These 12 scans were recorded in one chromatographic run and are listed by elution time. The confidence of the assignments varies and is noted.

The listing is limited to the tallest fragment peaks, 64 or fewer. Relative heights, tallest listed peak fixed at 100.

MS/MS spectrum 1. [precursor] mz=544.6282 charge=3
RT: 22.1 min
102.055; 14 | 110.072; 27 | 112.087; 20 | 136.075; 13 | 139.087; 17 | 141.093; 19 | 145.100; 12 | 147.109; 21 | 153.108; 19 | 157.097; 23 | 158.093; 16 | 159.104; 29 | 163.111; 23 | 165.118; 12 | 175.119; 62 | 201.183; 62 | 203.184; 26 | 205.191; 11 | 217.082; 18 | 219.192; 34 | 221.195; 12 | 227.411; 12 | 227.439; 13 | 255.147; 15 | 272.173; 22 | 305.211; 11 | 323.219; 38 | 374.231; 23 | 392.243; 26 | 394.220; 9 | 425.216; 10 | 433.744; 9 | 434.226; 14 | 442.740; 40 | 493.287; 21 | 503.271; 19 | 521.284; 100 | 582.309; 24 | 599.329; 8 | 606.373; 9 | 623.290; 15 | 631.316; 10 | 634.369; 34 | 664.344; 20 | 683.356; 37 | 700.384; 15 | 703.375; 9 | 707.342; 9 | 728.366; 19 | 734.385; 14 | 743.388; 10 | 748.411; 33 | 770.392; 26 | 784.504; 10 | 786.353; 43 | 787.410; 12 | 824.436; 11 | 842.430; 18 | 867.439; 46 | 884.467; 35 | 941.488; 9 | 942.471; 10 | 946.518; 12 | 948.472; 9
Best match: (+304.21)-SELNPSTGNRPR
ID confidence: 0.99
Molecular formula: C60[13C]7H114N23[15N]O23; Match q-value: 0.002; Residues whose order the peaks leave open: G8-R10
Ion assignments: 102.055 = imm E | 112.087 = imm R-NH3 | 158.093 = y1-NH3 | 175.119 = y1 | 255.147 = y2-NH3 | 272.173 = y2 | 305.211 = tag ion | 392.243 = b1 | 394.220 = y7++ | 434.226 = y8-NH3++ | 442.740 = y8++ | 493.287 = a2 | 503.271 = b2-H2O | 521.284 = b2 | 582.309 = y5-NH3 | 599.329 = y5 | 606.373 = a3 | 634.369 = b3 | 683.356 = y6-NH3 | 700.384 = y6 | 748.411 = b4 | 770.392 = y7-NH3 | 787.410 = y7 | 867.439 = y8-NH3 | 884.467 = y8

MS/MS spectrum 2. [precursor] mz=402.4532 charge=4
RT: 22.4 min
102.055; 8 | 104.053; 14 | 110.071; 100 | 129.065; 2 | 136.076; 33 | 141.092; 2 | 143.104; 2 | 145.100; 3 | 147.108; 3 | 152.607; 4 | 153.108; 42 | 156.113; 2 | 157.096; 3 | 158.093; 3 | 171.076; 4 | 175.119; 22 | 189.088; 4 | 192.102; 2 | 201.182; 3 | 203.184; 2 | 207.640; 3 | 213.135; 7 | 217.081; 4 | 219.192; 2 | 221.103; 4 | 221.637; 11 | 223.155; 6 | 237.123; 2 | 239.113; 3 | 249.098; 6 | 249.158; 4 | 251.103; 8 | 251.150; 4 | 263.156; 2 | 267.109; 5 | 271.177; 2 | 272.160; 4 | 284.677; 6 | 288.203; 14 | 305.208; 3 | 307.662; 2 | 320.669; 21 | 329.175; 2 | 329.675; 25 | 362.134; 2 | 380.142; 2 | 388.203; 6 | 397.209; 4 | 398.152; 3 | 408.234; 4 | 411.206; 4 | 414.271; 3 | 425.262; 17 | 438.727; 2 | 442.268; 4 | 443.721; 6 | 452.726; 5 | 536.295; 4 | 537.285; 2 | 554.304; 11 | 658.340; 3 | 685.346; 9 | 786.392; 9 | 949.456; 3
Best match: (+304.21)-HTN(+0.98)YTMEHIR
ID confidence: 0.98
Molecular formula: C62[13C]7H107N20[15N]O21S; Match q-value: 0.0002; Residues whose order the peaks leave open: none
Ion assignments: 102.055 = imm E | 104.053 = imm M | 110.071 = imm H | 136.076 = imm Y | 158.093 = y1-NH3 | 175.119 = y1 | 189.088 = int TN(+0.98)-CO | 213.135 = y3++ | 217.081 = int TN(+0.98) | 221.637 = b1++ | 223.155 = int HI-CO | 239.113 = int EH-CO | 249.098 = int EH-H2O | 251.150 = int HI | 263.156 = b2-H2O++ | 267.109 = int EH | 271.177 = y2-NH3 | 272.160 = b2++ | 288.203 = y2 | 320.669 = b3-H2O++ | 329.675 = b3++ | 362.134 = int TN(+0.98)Y-H2O | 380.142 = int TN(+0.98)Y | 398.152 = int MEH | 408.234 = y3-NH3 | 411.206 = b4++ | 414.271 = a1 | 425.262 = y3 | 442.268 = b1 | 452.726 = b5-H2O++ | 536.295 = y4-H2O | 554.304 = y4 | 658.340 = b3 | 685.346 = y5 | 786.392 = y6 | 949.456 = y7

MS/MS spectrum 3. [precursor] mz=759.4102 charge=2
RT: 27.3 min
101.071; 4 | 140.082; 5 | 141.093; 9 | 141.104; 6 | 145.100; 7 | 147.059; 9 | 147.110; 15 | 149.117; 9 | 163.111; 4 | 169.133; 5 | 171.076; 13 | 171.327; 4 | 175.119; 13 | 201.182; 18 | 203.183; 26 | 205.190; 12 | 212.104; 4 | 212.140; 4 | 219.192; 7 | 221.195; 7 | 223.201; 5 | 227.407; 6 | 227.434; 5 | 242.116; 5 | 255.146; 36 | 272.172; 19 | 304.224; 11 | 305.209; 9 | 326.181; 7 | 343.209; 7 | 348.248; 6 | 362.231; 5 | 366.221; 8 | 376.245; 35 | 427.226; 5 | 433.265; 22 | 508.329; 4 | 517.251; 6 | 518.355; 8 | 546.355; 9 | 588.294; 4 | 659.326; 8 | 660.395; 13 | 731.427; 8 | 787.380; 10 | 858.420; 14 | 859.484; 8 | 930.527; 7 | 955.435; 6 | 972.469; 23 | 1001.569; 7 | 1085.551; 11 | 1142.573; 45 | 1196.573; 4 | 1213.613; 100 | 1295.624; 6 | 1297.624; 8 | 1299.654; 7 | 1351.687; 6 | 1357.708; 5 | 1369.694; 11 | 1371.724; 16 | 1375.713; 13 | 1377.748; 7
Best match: (+304.21)-AGLNAQAAC(+71.04)APR
ID confidence: 0.90
Molecular formula: C56[13C]7H108N21[15N]O19S; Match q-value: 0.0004; Residues whose order the peaks leave open: none
Ion assignments: 101.071 = imm Q | 175.119 = y1 | 255.146 = y2-NH3 | 272.172 = y2 | 305.209 = tag ion | 326.181 = y3-NH3 | 343.209 = y3 | 348.248 = a1 | 376.245 = b1 | 427.226 = int LNAQ | 433.265 = b2 | 517.251 = y4 | 518.355 = a3 | 546.355 = b3 | 588.294 = y5 | 659.326 = y6 | 660.395 = b4 | 731.427 = b5 | 787.380 = y7 | 858.420 = y8 | 859.484 = b6 | 930.527 = b7 | 955.435 = y9-NH3 | 972.469 = y9 | 1001.569 = b8 | 1085.551 = y10 | 1142.573 = y11

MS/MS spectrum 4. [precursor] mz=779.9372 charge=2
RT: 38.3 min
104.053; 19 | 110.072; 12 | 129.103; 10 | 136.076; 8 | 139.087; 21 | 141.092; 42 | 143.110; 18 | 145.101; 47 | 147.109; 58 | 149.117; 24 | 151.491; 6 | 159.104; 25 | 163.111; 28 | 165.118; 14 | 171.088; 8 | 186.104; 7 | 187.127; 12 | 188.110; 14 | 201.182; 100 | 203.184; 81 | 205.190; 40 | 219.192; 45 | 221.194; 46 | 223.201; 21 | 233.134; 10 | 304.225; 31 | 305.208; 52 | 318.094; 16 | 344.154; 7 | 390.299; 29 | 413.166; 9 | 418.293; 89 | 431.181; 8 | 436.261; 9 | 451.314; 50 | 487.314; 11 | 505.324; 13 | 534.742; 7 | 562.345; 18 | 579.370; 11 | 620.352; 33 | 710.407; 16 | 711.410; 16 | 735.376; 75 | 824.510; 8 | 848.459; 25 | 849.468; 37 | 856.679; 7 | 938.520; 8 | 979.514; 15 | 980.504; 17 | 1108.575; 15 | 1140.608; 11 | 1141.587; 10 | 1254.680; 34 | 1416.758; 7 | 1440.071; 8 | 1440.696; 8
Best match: (+304.21)-ISDDLMQK(+304.21) as its M+1 isotope
ID confidence: 0.99
Molecular formula: C53[13C]14H116N16[15N]2O21S; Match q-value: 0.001; Residues whose order the peaks leave open: none
Ion assignments: 104.053 = imm M | 305.208 = tag ion | 390.299 = a1 | 418.293 = b1 | 451.314 = y1 | 487.314 = b2-H2O | 505.324 = b2 | 562.345 = y2-NH3 | 579.370 = y2 | 620.352 = b3 | 710.407 = y3 | 711.410 = y3 isotope | 735.376 = b4 | 848.459 = b5 | 849.468 = b5 isotope | 938.520 = y5

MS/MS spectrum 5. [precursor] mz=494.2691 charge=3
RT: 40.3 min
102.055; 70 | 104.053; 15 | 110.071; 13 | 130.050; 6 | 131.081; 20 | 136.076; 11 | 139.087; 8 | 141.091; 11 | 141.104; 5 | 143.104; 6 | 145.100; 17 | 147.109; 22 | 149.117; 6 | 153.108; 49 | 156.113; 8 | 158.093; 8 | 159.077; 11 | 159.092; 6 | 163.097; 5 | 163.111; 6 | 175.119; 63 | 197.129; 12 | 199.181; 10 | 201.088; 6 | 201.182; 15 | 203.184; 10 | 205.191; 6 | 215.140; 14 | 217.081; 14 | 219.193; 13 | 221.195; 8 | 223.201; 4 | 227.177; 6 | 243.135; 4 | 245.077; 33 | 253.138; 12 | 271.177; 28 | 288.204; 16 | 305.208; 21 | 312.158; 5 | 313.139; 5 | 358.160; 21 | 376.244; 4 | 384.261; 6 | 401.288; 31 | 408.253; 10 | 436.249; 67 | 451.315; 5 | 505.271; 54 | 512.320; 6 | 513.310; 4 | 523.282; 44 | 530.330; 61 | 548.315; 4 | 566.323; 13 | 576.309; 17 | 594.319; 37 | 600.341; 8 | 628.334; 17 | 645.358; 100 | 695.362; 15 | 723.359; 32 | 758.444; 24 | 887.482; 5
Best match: (+304.21)-MSAEIN(+0.98)EIIR
ID confidence: 0.99
Molecular formula: C56[13C]7H109N16[15N]O21S; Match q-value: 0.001; Residues whose order the peaks leave open: none
Ion assignments: 102.055 = imm E | 104.053 = imm M | 131.081 = int SA-CO | 158.093 = y1-NH3 | 159.077 = int SA | 175.119 = y1 | 199.181 = int II-CO | 201.088 = int AE | 215.140 = int EI-CO | 217.081 = int N(+0.98)E-CO | 227.177 = int II | 243.135 = int EI | 245.077 = int N(+0.98)E | 271.177 = y2-NH3 | 288.204 = y2 | 358.160 = int EIN(+0.98) | 384.261 = y3-NH3 | 401.288 = y3 | 408.253 = a1 | 436.249 = b1 | 505.271 = b2-H2O | 512.320 = y4-H2O | 513.310 = y4-NH3 | 523.282 = b2 | 530.330 = y4 | 566.323 = a3 | 576.309 = b3-H2O | 594.319 = b3 | 628.334 = y5-NH3 | 645.358 = y5 | 723.359 = b4 | 758.444 = y6 | 887.482 = y7

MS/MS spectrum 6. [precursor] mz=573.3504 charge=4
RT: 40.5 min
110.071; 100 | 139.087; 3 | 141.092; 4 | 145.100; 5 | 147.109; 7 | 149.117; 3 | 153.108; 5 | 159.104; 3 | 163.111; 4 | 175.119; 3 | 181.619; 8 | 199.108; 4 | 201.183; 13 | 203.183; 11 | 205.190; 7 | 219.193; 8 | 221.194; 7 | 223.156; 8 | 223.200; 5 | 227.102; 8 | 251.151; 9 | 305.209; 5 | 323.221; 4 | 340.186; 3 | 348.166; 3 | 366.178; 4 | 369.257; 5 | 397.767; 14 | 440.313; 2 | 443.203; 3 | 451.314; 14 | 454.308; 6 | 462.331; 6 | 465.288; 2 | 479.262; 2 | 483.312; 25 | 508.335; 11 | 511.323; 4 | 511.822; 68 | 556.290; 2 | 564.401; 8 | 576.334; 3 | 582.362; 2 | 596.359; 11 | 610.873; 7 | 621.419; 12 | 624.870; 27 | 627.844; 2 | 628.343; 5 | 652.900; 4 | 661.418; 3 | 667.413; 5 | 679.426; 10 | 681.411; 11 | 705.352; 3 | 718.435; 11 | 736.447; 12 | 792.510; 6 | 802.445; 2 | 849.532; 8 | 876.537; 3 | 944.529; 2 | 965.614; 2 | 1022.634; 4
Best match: (+304.21)-K(+304.21)LD(+57.02)PELHLDIK(+304.21)
ID confidence: 0.50
Runners-up: (+304.21)-K(+304.21)LDPE(+57.02)LHLDIK(+304.21) (prob. 0.10); other (prob. 0.40)
Same sequence; the site is what is uncertain.
Ion assignments under the best match: 110.071 = imm H | 199.108 = int PE-CO | 223.156 = int LH-CO | 227.102 = int PE | 251.151 = int LH | 305.209 = tag ion | 340.186 = int PEL | 369.257 = b1++ | 451.314 = y1 | 465.288 = y5++ | 511.822 = b3++ | 564.401 = y2 | 576.334 = b9+++ | 624.870 = b5++ | 661.418 = y3-H2O | 679.426 = y3 | 681.411 = b6++ | 705.352 = int PELHLD | 792.510 = y4 | 1022.634 = b3

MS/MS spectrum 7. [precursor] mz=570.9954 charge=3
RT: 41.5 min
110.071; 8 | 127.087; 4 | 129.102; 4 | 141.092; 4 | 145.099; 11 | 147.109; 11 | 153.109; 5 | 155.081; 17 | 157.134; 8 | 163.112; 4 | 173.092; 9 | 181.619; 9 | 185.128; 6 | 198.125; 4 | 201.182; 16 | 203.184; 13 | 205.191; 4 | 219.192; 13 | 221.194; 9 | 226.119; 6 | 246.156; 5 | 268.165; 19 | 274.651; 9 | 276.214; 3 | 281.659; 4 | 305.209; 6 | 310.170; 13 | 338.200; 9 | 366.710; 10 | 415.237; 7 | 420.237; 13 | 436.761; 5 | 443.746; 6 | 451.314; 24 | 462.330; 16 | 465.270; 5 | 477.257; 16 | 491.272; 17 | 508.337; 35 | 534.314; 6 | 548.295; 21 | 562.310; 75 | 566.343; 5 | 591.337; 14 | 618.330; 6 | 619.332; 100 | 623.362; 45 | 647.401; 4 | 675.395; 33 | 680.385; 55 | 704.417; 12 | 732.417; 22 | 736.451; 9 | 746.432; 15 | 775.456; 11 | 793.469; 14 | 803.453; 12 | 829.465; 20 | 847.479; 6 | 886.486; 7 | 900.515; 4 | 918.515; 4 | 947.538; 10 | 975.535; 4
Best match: (+304.21)-DAALATALGD(+57.02)K(+304.21)
ID confidence: 0.70
Runners-up: other (prob. 0.30)
Ion assignments: 305.209 = tag ion | 420.237 = b1 | 451.314 = y1 | 491.272 = b2 | 534.314 = a3 | 562.310 = b3 | 623.362 = y2 | 647.401 = a4 | 675.395 = b4 | 680.385 = y3 | 746.432 = b5 | 775.456 = y4-H2O | 793.469 = y4 | 829.465 = b6-H2O | 847.479 = b6 | 918.515 = b7 | 947.538 = y6-H2O

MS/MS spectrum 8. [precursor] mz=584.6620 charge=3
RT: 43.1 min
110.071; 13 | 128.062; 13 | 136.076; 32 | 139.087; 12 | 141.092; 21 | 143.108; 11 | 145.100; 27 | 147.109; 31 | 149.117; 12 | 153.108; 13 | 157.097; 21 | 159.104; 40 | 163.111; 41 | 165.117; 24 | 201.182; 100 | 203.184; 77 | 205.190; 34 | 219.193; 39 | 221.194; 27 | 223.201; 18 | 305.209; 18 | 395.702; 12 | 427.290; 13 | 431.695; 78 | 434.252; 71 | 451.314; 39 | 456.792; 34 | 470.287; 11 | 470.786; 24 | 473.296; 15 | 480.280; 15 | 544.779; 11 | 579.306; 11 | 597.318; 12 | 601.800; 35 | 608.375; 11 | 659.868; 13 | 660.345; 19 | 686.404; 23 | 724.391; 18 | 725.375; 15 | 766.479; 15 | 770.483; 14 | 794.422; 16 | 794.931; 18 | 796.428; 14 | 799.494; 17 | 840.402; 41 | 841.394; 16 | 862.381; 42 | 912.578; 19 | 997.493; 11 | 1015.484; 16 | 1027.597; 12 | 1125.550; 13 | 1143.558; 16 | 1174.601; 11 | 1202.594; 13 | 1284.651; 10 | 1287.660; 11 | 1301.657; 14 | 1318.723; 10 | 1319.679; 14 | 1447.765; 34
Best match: not identified

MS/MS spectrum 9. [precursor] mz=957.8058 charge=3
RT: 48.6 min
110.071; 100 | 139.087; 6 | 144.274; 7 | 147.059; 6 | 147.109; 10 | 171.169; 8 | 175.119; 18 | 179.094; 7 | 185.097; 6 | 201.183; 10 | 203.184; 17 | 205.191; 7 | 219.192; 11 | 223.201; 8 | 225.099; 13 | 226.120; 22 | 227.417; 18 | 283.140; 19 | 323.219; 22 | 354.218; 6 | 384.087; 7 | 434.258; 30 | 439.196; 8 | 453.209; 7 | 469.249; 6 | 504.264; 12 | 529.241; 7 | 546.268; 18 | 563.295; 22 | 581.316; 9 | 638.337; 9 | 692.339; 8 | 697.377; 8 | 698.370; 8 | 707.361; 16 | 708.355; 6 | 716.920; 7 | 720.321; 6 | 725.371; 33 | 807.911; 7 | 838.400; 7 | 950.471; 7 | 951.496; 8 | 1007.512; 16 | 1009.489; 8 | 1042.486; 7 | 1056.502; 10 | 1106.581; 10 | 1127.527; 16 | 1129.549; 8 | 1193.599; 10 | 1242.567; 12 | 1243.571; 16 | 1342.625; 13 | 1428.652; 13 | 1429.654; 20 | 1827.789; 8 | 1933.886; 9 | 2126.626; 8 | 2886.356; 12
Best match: (+304.21)-EFGSPQGVSLHSVDAAFTC(+71.04)PGFSR
ID confidence: 0.75
Runners-up: other (prob. 0.25)
Ion assignments: 110.071 = imm H | 175.119 = y1 | 225.099 = int HS | 226.120 = int PQ | 283.140 = int PQG | 434.258 = b1 | 439.196 = int HSVD | 546.268 = y5-NH3 | 563.295 = y5 | 581.316 = b2 | 638.337 = b3 | 707.361 = b4-H2O | 720.321 = y6-NH3 | 725.371 = b4 | 838.400 = y7 | 950.471 = b6 | 1007.512 = b7 | 1056.502 = y9 | 1106.581 = b8 | 1127.527 = y10 | 1193.599 = b9 | 1242.567 = y11 | 1243.571 = y11 isotope | 1428.652 = y13 | 1429.654 = y13 isotope

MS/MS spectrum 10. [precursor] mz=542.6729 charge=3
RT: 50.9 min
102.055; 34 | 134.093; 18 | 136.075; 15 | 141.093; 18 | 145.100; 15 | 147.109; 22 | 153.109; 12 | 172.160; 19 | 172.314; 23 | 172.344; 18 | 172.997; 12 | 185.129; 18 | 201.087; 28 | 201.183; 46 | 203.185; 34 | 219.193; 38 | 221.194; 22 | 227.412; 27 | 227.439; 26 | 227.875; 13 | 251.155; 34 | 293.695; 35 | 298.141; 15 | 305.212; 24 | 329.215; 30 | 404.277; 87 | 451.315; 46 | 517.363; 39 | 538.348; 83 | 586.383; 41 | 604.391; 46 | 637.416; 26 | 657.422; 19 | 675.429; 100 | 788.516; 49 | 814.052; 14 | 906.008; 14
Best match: (+304.21)-VISALAEVSK(+304.21) as its M+1 isotope
ID confidence: 0.99
Molecular formula: C59[13C]14H129N17[15N]2O21; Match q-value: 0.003; Residues whose order the peaks leave open: A6-E7
Ion assignments: 102.055 = imm E | 185.129 = int AL | 201.087 = int AE | 305.212 = tag ion | 404.277 = b1 | 451.315 = y1 | 517.363 = b2 | 538.348 = y2 | 586.383 = b3-H2O | 604.391 = b3 | 637.416 = y3 | 657.422 = b4-H2O | 675.429 = b4 | 788.516 = b5

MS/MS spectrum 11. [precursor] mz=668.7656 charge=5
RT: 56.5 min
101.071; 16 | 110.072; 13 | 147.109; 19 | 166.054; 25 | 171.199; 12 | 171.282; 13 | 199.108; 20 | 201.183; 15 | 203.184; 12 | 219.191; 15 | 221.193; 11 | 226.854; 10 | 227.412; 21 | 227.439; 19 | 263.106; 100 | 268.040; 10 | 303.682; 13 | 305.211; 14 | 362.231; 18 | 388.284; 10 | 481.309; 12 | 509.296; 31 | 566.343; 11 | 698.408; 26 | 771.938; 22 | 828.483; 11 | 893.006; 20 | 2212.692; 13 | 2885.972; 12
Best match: (+304.21)-GFPIK(+304.21)EDFLEQSEQLFGAK(+304.21)PM(+15.99)
ID confidence: 0.80
Runners-up: (+304.21)-GFPIK(+304.21)EDFLEQSEQLFGAK(+304.21)P(+15.99)M (prob. 0.10)
Same sequence; the site is what is uncertain.
Ion assignments under the best match: 101.071 = imm Q | 166.054 = y1 | 199.108 = y2-CH4SO | 263.106 = y2 | 305.211 = tag ion | 362.231 = b1 | 481.309 = a2 | 509.296 = b2 | 698.408 = b7++ | 771.938 = b8++ | 828.483 = b9++ | 893.006 = b10++

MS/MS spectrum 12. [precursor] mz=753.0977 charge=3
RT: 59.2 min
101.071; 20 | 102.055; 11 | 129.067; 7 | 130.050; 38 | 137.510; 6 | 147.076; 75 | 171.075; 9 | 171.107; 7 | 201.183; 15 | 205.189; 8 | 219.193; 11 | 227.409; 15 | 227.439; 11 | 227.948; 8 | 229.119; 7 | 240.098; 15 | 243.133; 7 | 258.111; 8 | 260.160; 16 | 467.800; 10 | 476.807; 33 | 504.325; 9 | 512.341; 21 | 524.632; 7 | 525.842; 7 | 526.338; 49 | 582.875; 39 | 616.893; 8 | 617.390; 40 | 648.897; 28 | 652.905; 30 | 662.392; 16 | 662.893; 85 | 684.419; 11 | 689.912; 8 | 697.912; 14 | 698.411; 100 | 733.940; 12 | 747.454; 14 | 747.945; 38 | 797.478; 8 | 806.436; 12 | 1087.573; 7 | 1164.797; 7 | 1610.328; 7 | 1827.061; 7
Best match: (+304.21)-K(+304.21)NTVLC(+57.02)AVVEQFLQ
ID confidence: 0.99
Molecular formula: C87[13C]14H169N25[15N]2O28S; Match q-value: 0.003; Residues whose order the peaks leave open: K1-T3, E10-F12
Ion assignments: 101.071 = imm Q | 102.055 = imm E | 129.067 = y1-H2O | 130.050 = y1-NH3 | 147.076 = y1 | 229.119 = int VE | 243.133 = y2-NH3 | 260.160 = y2 | 467.800 = b3-H2O++ | 476.807 = b3++ | 526.338 = b4++ | 582.875 = b5++ | 662.893 = b6++ | 698.411 = b7++ | 747.945 = b8++ | 797.478 = b9++

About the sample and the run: The sample originates from Capra hircus. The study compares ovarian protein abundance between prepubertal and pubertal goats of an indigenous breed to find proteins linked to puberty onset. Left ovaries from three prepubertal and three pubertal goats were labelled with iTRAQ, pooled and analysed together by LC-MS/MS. The sample: strain: Anhui white goat; material: ovary; itraq mix: prepubertal and pubertal ovaries. Proteins were cut into peptides with trypsin. What were the spectra measured on? Q Exactive HF.